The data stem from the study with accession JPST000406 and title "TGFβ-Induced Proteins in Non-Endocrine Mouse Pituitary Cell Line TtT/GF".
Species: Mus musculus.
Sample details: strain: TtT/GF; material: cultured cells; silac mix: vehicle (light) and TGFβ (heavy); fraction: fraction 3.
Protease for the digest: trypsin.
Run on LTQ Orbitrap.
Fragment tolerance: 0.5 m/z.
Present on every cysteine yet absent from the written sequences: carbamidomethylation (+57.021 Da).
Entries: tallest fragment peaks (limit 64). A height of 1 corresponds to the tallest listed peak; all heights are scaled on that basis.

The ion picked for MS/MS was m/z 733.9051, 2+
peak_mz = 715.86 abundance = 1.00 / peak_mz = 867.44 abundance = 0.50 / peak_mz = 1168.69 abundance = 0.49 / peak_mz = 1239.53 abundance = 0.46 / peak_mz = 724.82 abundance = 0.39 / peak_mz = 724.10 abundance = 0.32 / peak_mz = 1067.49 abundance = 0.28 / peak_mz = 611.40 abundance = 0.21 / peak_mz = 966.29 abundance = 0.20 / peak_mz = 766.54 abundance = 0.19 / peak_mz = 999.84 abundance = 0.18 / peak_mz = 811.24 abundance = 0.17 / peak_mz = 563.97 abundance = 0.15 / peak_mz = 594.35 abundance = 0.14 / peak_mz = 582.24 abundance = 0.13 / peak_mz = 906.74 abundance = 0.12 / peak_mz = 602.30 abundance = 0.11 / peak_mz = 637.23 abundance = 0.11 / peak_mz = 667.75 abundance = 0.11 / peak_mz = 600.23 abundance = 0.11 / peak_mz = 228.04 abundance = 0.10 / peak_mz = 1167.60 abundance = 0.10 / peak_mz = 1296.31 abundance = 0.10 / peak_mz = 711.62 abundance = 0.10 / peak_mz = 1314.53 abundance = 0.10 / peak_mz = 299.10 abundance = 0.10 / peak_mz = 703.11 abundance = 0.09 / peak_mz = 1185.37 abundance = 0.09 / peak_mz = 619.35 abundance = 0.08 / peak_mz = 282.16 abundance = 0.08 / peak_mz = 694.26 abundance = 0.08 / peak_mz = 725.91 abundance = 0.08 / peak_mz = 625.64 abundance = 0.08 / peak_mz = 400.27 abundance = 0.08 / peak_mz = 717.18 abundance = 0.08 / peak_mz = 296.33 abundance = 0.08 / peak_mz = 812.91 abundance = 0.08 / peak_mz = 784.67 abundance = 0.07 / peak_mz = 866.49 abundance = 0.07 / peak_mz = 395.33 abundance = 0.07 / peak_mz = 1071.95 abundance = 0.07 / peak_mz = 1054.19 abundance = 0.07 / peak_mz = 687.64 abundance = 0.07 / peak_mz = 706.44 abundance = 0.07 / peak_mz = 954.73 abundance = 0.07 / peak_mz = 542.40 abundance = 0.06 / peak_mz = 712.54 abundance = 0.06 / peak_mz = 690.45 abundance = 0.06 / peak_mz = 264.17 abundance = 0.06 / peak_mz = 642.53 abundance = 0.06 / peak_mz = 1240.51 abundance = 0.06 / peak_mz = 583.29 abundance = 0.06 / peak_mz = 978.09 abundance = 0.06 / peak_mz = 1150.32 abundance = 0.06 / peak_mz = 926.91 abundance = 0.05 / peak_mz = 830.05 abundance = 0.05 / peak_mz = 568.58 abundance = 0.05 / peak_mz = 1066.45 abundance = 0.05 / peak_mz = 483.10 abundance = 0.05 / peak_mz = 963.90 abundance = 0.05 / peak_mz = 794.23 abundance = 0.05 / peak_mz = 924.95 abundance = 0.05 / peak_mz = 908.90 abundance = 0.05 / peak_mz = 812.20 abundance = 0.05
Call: NLATTVTEEILEK[+6.0201]
Probability: 99%
PTMs: a heavy SILAC label on K13 | Chemical formula: C57[13C]6H109N15O24 | Calculated mass: 1465.7971 Da | Precursor error: -1.0 ppm | Backbone bonds with an ion: 10 of 12 | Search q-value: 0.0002 | Source protein: Heterogeneous nuclear ribonucleoprotein Q (Hnrnpr, Q8VHM5) | Protein positions: 347-359 | Protein's organism: Mus musculus | Neutral mass: 1465.796 Da
Assignments: b2 (228.04) | y2-H2O (264.17) | y2 (282.16) | b3 (299.10) | y3 (395.33) | b4 (400.27) | b5-H2O (483.10) | b6-H2O (582.24) | b6 (600.23) | y11-H2O^2+ (611.40) | y5-H2O (619.35) | y5 (637.23) | y12-H2O^2+ (667.75) | parent-H2O^2+ (724.82) | y6 (766.54) | y7 (867.44) | y8 (966.29) | y9 (1067.49) | b11-H2O (1167.60) | y10 (1168.69) | b11 (1185.37) | y11 (1239.53) | y11 iso1 (1240.51) | b12 (1314.53)